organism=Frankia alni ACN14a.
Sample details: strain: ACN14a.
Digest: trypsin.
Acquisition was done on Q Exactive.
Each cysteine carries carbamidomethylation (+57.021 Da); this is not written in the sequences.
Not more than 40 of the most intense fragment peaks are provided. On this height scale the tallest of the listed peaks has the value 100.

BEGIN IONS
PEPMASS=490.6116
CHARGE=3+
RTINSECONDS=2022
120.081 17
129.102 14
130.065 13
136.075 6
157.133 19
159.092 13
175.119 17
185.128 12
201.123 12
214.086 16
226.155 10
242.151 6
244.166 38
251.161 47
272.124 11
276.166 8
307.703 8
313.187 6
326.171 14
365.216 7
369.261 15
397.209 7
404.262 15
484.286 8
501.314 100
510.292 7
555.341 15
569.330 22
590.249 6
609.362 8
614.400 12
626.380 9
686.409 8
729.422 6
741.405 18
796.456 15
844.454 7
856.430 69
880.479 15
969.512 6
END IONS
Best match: RIVWADDLPKTR (99%)
Molecular formula: C66H108N20O18 | Intensity explained: 61% | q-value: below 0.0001 | From protein: Acetate--CoA ligase (acs, Q0RDF8) | Measured neutral mass: 1468.813 Da | Order not fixed by the main ion series: R1-V3
Peak annotations:
175.119,y1
276.166,y2
404.262,y3
501.314,y4
251.161,y4 2+
614.400,y5
307.703,y5 2+
729.422,y6
365.216,y6 2+
844.454,y7
369.261,b3
555.341,b4
626.380,b5
741.405,b6
856.430,b7
969.512,b8
484.286,y4-NH3
226.155,int(PK)
326.171,int(DLP)
159.092,W immonium
Probably co-isolated: VGDVVLYSK, charge 2, m/z 490.28; its peaks: b3 272.124, y3 397.209, y4 510.292, y5 609.362, y8 880.479